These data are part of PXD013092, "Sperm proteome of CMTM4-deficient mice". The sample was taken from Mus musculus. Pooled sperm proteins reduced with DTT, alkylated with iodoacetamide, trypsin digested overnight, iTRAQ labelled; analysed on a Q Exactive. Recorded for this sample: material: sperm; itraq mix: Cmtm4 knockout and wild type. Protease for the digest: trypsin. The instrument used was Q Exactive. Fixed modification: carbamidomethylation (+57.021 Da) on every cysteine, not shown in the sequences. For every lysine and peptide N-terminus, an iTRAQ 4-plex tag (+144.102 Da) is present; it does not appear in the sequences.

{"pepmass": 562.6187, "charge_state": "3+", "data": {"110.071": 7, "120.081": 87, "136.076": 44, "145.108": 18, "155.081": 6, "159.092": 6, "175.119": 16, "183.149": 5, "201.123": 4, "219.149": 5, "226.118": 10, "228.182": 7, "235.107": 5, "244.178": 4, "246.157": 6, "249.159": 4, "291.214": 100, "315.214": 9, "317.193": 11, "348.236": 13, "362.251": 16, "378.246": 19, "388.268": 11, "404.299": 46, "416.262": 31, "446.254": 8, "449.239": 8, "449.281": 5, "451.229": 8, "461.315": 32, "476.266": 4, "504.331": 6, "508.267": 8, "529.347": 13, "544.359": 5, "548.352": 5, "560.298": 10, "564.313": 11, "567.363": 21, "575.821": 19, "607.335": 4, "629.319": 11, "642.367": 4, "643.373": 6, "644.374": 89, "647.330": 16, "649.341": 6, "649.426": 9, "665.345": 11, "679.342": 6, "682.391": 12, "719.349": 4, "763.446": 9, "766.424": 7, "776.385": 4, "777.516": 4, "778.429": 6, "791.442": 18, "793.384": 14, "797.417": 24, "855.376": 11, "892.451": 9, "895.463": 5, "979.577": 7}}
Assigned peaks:
mz,ion
175.119,y1
451.229,y3
226.118,y3^2
564.313,y4
679.342,y5
793.384,y6
892.451,y7
315.214,b2
446.254,b3
560.298,b4
647.330,b5
629.319,b5-H2O
776.385,b6-H2O
120.081,immonium F
145.108,whole tag
Best candidate: GIMNSFVNDIFER (confidence 99%)
Mods: only the fixed ones; Chemical formula: C72[13C]3H116N19[15N]O22S; Calculated mass: 1684.8365 Da; Mass error: -1.3 ppm; Share of listed intensity explained: 25%; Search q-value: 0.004; Precursor neutral mass: 1684.834 Da